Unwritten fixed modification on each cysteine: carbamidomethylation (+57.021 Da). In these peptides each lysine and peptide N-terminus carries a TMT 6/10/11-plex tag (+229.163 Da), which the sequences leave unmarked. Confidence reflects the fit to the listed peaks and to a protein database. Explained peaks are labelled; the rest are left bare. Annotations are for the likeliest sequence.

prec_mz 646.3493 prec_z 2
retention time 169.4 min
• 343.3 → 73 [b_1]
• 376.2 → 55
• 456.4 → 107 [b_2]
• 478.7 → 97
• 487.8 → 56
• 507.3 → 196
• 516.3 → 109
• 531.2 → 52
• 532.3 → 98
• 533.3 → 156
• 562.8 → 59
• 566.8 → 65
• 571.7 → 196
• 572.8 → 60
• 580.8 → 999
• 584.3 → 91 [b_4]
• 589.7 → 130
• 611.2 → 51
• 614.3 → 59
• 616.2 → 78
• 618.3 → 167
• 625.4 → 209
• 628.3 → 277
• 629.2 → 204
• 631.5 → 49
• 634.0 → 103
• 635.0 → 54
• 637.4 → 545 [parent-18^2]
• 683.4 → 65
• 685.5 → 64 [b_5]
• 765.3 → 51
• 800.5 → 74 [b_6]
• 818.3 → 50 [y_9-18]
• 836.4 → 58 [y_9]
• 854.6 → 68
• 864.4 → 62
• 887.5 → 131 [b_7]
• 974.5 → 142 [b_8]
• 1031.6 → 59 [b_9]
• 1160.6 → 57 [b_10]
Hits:
1. IIGATDSSGEL 0.99
PTMs: only the fixed ones; Bonds covered: 9 of 10; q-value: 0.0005; Neutral mass: 1290.684 Da; Specificity: one end was not made by the enzyme

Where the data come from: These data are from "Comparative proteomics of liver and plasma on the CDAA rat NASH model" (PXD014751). The sample analysed here came from Rattus norvegicus. The proteins had been digested by trypsin. Instrument used: Orbitrap Fusion Lumos. Fragmentation used: CID. Fragment m/z values are accurate only to about 0.5.